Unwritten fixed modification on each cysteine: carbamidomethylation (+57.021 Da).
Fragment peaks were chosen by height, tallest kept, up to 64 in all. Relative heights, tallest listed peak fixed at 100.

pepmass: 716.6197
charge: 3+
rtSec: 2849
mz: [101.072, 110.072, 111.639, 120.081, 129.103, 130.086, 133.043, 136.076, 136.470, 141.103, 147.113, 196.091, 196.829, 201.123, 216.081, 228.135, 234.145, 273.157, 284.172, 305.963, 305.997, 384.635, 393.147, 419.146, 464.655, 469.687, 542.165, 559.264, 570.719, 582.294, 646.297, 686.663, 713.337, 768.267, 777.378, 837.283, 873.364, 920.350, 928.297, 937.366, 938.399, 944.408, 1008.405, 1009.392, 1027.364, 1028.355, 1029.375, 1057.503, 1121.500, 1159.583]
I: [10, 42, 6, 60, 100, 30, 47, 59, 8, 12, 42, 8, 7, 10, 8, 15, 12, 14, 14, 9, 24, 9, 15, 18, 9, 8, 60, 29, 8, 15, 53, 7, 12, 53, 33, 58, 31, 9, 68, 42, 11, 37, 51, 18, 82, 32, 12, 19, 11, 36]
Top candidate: HCDEPECVLACMSGAM(ox)HK
Chance of being right: 0.99
Alternative assignments: -
Molecular formula: C84H134N26O30S5
Monoisotopic mass: 2146.8363 Da
Precursor mass error: +0.5 ppm
Intensity explained: 58%
Bond coverage: 10 of 17
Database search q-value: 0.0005
Species: Clostridioides difficile
Neutral mass: 2146.837 Da
Order not fixed by the main ion series: H1-E4, P5-E6, C11-M12, G14-M16
Fragment annotation: 129.103: y1-H2O; 1027.364: b8; 928.297: b7; 542.165: b4; 646.297: y6; 768.267: b6; 1008.405: y9; 133.043: immonium C(cam); 110.072: immonium H; 937.366: y8; 147.113: y1; 944.408: y9-CH4SO; 130.086: y1-NH3; 559.264: y5; 284.172: y2; 713.337: y7-CH4SO; 1121.500: y10; 920.350: y8-NH3; 464.655: b7^2; 384.635: b6^2; 570.719: b9^2

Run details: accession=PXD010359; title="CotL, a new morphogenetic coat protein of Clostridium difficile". The sample derives from Clostridioides difficile 630. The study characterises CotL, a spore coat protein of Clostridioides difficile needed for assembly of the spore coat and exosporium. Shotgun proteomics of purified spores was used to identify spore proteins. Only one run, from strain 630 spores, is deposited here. Conditions of this sample: strain: 630; material: spores; extract: total spore proteins, urea 8 M. Cleaved with trypsin. Instrument: Q Exactive HF, HCD.